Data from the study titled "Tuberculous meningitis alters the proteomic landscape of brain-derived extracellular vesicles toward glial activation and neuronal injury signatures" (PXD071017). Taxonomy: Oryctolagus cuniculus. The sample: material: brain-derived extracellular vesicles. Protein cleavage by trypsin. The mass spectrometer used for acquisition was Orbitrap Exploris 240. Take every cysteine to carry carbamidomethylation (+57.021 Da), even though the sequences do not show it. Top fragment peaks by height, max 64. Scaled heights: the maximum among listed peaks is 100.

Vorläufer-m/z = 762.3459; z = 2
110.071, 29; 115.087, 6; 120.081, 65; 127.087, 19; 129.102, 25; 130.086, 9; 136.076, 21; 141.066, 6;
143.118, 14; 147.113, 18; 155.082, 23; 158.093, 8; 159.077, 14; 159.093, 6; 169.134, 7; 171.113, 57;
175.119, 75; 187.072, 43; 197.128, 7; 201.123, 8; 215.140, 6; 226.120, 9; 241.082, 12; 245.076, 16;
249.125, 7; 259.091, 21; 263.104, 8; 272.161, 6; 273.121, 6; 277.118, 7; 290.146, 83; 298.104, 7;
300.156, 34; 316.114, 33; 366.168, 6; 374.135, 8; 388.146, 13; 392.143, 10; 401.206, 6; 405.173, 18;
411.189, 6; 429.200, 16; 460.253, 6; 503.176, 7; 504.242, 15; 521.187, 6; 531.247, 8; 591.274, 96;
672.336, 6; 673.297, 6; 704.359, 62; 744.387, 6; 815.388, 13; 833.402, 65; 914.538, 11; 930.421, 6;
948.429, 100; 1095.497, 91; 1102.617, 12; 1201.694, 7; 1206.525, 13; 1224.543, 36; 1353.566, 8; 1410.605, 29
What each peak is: y1 = 175.119 | y2 = 290.146 | y3 = 405.173 | y4 = 504.242 | y5 = 591.274 | y6 = 704.359 | y7 = 833.402 | y8 = 948.429 | y9 = 1095.497 | y10 = 1224.543 | y12 = 1410.605 | b2 = 171.113 | b3 = 300.156 | b4 = 429.200 | y1-17 = 158.093 | y2-17 = 273.121 | y3-17 = 388.146 | y7-18 = 815.388 | y8-18 = 930.421 | y10-18 = 1206.525 | b4-18 = 411.189 | a2 = 143.118 | a3 = 272.161 | a4 = 401.206 | GE-28 internal = 159.077 | GE internal = 187.072 | IS internal = 201.123 | EE-18 internal = 241.082 | DE internal = 245.076 | EF-28 internal = 249.125 | EE internal = 259.091 | FD internal = 263.104 | EF internal = 277.118 | GEE-18 internal = 298.104 | GEE internal = 316.114 | EFD-18 internal = 374.135 | EFD internal = 392.143 | EEFD internal = 521.187 | F immonium = 120.081
Candidates:
1. LGEEFDEISVDDR (prob. 0.99)
Calculated mass: 1522.6787 Da
Matched intensity: 81%
Cleavages seen: 12 of 12
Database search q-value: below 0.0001
Protein: Fatty acid binding protein 7 (FABP7, G1SFJ8)
Location: 92-104
Observed mass: 1522.677 Da
Order taken from the database: none